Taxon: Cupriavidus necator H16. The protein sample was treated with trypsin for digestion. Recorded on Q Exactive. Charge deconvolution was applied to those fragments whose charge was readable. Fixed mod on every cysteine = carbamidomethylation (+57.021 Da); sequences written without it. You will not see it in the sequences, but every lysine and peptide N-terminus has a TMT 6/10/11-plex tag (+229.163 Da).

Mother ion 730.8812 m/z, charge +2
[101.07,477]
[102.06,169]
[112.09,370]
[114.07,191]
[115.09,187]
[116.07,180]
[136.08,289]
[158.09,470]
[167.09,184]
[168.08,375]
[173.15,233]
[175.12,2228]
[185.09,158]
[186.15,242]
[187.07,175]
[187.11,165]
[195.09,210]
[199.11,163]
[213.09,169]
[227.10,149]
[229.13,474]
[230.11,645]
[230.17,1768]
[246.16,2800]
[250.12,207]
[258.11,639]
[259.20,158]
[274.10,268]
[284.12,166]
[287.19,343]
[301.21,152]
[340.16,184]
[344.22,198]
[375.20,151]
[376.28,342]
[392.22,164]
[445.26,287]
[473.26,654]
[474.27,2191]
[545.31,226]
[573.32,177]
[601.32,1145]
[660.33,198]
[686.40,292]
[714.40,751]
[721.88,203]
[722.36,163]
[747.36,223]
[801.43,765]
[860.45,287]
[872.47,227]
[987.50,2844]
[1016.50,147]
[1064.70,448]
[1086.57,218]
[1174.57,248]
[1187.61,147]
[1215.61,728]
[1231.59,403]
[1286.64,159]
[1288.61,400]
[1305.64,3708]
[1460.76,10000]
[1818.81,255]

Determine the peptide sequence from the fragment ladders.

The neutral mass is 1459.748 Da for the 2+ precursor at m/z 730.8812.

y series (read from the C-terminus; start 19.018, water plus a proton):
y1 175.12: +156.10 = R
y2 246.16: +71.04 = A
y3 375.20: +129.04 = E
y4 474.27: +99.07 = V
y(n) 660.33: +186.06 = perhaps W, or A + D, or E + G (order unknown)
y(n) 747.36: +87.03 = S
y(n) 860.45: +113.09 = L/I
y(n) 1174.57: +314.12 = perhaps Q + W (order unknown)
Final y -> MH+: 286.19 = G with the terminal +229.16

Start at 1.007 (a proton) and follow the b series from the N-terminus:
b1 287.19: +286.18 = G with the terminal +229.16
b2 344.22: +57.03 = G
b3 473.26: +129.04 = E
b4 601.32: +128.06 = Q
b5 714.40: +113.08 = L/I
b6 801.43: +87.03 = S
b7 872.47: +71.04 = A
b8 987.50: +115.03 = D
b9 1086.57: +99.07 = V
b10 1215.61: +129.04 = E
b11 1286.64: +71.03 = A
The gap from the last b ion to the whole peptide (MH+, less water) is 156.10, which corresponds to R

The matching sequence is GGEQLSADVEAR, which has a calculated mass of 1459.747 Da. The steps do not tell L from I, so the letters chosen there are not shown by the ladders.

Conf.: 0.99
Fragment matches: 175.12 [y1]; 246.16 [y2]; 375.20 [y3]; 474.27 [y4]; 660.33 [y6]; 747.36 [y7]; 860.45 [y8]; 1174.57 [y11]; 287.19 [b1]; 344.22 [b2]; 473.26 [b3]; 601.32 [b4]; 714.40 [b5]; 801.43 [b6]; 872.47 [b7]; 987.50 [b8]; 1086.57 [b9]; 1215.61 [b10]; 1286.64 [b11]; 158.09 [y1-NH3]; 229.13 [y2-NH3]; 259.20 [a1]; 445.26 [a3]; 573.32 [a4]; 686.40 [a5]; 1187.61 [a10]; 721.88 [precursor-H2O^2]; 722.36 [precursor-NH3^2]; 1460.76 [precursor]; 187.07 [internal GE]; 230.11 [internal EQ-CO]; 258.11 [internal EQ]; 274.10 [internal SAD]; 101.07 [Imm-Q]; 102.06 [Imm-E]; 112.09 [Imm-R-NH3]; 230.17 [whole tag]